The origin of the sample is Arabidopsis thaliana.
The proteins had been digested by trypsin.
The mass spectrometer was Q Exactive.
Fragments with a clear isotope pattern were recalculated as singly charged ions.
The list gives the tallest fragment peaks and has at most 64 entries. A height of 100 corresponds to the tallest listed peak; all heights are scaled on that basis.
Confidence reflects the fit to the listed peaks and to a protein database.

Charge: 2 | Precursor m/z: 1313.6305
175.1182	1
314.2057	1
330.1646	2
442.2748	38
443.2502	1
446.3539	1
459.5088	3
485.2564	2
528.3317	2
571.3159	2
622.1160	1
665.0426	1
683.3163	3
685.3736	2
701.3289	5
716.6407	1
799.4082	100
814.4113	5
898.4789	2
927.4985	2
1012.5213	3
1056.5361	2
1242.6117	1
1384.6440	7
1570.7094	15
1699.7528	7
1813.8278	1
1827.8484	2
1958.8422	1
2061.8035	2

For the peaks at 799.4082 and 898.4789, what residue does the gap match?
The observed gap, 99.0707, agrees with the residue mass of valine (V), 99.0684.

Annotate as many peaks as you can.
y1 +R	175.1182
y4 +PGI	442.2748
y5 +E	571.3159
y7 +PM	799.4082
y8 +V	898.4789
y9 +N	1012.5213
y12 +NEE	1384.6440
y14 +GE	1570.7094
y15 +E	1699.7528
b3 +LIS	314.2057
b4 +E	443.2502
b6 +LE	685.3736
b7 +E	814.4113
b8 +L	927.4985
b9 +E	1056.5361
b11 +GE	1242.6117
b16	1827.8484
ISE internal	330.1646
LEEL internal	485.2564

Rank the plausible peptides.
LISELEELEGENEENVPMEPGIR
Est. probability: 0.99
Lower-ranked matches: none